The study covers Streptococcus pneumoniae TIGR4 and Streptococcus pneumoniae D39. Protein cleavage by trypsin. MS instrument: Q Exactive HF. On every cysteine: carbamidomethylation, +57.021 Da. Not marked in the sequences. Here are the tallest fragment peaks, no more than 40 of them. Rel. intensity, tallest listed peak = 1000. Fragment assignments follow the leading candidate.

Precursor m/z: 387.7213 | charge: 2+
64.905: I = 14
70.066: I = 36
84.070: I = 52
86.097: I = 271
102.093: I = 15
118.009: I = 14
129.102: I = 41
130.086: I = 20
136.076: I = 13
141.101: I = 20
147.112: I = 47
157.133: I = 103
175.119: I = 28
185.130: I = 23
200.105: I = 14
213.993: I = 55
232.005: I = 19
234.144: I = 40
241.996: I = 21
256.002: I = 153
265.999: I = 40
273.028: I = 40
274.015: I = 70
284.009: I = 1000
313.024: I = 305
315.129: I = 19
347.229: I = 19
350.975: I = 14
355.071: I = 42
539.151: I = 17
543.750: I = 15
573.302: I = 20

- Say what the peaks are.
  86.097 imm. L/I
129.102 y(1)-H2O
130.086 y(1)-NH3
147.112 y(1)
157.133 a(2)
185.130 b(2)
234.144 y(2)
315.129 internal-AQD
347.229 y(3)

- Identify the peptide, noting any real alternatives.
  LAQDLSK
Certainty: 90%

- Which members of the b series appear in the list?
  b2.